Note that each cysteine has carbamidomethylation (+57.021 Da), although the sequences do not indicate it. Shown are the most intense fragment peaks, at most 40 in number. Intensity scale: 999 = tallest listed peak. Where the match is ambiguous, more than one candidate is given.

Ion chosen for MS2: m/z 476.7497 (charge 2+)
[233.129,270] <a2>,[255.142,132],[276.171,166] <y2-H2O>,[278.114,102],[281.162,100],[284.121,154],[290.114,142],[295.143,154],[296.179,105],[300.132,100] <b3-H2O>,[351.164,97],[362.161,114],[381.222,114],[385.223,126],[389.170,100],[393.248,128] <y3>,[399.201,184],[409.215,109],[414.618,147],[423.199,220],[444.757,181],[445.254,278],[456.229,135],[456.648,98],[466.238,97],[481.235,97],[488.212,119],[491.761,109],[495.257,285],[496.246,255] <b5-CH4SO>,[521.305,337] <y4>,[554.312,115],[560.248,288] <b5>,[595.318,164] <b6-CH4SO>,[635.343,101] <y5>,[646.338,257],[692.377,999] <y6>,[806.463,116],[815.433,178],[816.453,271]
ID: M[+15.9949]LGNQVFK (confident)
Mods: oxidation on M1 | Formula: C42H69N11O12S | Protein's organism: Caulobacter vibrioides | Precursor neutral mass: 951.485 Da | Stretches of unproven order: M1-L2, V6-K8

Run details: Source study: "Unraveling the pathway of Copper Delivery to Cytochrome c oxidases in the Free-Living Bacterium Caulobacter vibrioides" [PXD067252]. The material is from Caulobacter vibrioides NA1000. Conditions of this sample: strain: NA1000; material: whole cells. The peptides result from digestion with trypsin. Acquired on timsTOF Pro.